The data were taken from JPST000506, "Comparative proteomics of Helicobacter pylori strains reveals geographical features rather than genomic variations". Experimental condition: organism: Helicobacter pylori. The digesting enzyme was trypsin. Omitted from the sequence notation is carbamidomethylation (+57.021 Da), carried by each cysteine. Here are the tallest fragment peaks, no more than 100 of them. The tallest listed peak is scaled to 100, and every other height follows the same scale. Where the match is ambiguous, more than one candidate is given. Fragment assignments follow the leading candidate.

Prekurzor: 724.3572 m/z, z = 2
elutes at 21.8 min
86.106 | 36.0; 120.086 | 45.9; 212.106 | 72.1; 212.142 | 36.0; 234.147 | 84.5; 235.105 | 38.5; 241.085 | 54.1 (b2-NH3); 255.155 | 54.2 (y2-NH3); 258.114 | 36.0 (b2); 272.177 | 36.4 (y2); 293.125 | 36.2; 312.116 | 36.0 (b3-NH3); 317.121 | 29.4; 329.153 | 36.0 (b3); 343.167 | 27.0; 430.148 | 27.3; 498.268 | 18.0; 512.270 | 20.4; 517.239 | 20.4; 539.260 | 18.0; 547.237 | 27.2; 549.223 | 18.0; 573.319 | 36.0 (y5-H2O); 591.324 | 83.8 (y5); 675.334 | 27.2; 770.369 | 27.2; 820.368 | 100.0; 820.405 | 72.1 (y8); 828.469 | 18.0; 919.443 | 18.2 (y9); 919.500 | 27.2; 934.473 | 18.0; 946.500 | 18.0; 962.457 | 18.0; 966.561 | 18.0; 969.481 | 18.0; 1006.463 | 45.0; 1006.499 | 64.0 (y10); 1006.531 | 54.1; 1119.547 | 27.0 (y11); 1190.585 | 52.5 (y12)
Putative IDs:
1. QEAISVGGDFATPR | 99%
PTMs: none | Molecular formula: C62H98N18O22 | Theoretical neutral mass: 1446.7103 Da | Error: -7.2 ppm | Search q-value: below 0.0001 | From protein: Bifunctional dihydropteroate synthase/dihydropteroate reductase (folP, O25830) | Position in protein: 52-65 | Order taken from the database: Q1-E2, G7-D9, F10-T12, P13-R14